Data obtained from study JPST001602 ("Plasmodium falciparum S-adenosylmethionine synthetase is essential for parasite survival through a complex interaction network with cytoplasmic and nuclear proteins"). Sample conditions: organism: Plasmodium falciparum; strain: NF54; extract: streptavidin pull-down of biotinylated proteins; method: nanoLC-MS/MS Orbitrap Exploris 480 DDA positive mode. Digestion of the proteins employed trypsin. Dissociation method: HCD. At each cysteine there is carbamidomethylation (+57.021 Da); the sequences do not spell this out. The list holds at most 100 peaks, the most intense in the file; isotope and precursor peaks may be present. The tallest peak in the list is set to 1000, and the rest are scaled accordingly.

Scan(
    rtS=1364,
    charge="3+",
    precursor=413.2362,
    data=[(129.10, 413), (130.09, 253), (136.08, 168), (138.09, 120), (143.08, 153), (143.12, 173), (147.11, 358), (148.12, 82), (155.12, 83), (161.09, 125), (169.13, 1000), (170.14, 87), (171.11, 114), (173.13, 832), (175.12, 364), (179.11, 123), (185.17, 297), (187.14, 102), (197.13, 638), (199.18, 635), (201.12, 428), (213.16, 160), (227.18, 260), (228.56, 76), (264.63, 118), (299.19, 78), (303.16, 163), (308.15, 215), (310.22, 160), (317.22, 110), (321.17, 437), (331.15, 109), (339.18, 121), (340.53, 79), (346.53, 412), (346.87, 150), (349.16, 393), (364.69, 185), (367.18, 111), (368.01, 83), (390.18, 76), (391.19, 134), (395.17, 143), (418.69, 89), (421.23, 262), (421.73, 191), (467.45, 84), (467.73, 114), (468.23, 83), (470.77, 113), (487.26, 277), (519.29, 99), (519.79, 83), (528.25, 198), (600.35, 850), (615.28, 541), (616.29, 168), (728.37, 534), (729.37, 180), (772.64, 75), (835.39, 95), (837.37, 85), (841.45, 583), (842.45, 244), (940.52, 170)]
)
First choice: VTPVLLSHTDR
Reliability: very strong, 99%
Modified residues: none
Molecular formula: C54H92N16O17
Calculated monoisotopic mass: 1236.6826 Da
Mass error: +3.3 ppm
Share of listed intensity explained: 38%
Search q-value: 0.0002
Precursor neutral mass: 1236.687 Da
Termini: one end was not made by the enzyme
Identified fragments: a2 (173.13), y1 (175.12), b2 (201.12), y4^2 (264.63), y5^2 (308.15), internal PVL (310.22), y6^2 (364.69), y3 (391.19), y7^2 (421.23), y7^2 iso1 (421.73), y8^2 (470.77), y9^2 (519.29), y9^2 iso1 (519.79), y4 (528.25), y5 (615.28), y5 iso1 (616.29), y6 (728.37), y6 iso1 (729.37), y7 (841.45), y7 iso1 (842.45), y8 (940.52)